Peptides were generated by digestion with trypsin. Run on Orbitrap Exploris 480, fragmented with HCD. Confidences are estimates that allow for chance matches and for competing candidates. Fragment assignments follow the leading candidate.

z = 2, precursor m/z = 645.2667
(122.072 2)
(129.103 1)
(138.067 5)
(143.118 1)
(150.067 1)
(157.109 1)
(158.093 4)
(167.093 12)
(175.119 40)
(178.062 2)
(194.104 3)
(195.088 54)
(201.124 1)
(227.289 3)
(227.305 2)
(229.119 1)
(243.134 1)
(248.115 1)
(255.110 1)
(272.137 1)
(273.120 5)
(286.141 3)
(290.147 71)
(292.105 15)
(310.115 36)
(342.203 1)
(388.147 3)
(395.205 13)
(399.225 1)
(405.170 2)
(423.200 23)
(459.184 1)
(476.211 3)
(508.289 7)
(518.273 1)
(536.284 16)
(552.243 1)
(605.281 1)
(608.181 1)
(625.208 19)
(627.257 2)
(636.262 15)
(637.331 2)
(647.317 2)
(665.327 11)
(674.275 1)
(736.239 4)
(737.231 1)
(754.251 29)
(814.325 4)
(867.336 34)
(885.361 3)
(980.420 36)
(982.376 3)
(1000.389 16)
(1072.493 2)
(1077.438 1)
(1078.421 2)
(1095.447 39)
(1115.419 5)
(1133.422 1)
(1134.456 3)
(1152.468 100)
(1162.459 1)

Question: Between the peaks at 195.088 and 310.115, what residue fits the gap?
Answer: A difference of 115.027 is observed; it matches aspartate (D), residue mass 115.027.

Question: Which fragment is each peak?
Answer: y1 175.119 | y2 290.147 | y3 405.170 | y4 476.211 | y5 625.208 | y6 754.251 | y7 867.336 | y8 980.420 | y9 1095.447 | y10 1152.468 | b2 195.088 | b3 310.115 | b4 423.200 | b5 536.284 | b6 665.327 | b7 814.325 | b8 885.361 | b9 1000.389 | b10 1115.419 | y1-H2O 157.109 | y1-NH3 158.093 | y2-H2O 272.137 | y2-NH3 273.120 | y3-NH3 388.147 | y4-NH3 459.184 | y5-NH3 608.181 | y6-H2O 736.239 | y6-NH3 737.231 | y9-H2O 1077.438 | y9-NH3 1078.421 | y10-H2O 1134.456 | b3-H2O 292.105 | b5-H2O 518.273 | b6-H2O 647.317 | b9-H2O 982.376 | a2 167.093 | a4 395.205 | a5 508.289 | a6 637.331 | parent-H2O^2 636.262 | int. DL-CO 201.124 | int. DL 229.119 | int. LE 243.134 | int. GDL 286.141 | int. DLL 342.203 | int. GDLL 399.225

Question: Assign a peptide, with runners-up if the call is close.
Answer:
* HGDLLEC(mmts)ADDR (confidence 0.99)

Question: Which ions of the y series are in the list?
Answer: y1, y2, y3, y4, y5, y6, y7, y8, y9 and y10.

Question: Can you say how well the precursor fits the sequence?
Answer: From the calculated m/z, 645.2661, an error of +1.0 ppm follows.

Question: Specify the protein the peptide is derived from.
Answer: Albumin (ALB, P02769, Bos taurus), residues 270 to 280; it is shared, with other genes numbering 1.

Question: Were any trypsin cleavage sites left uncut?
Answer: No site was missed.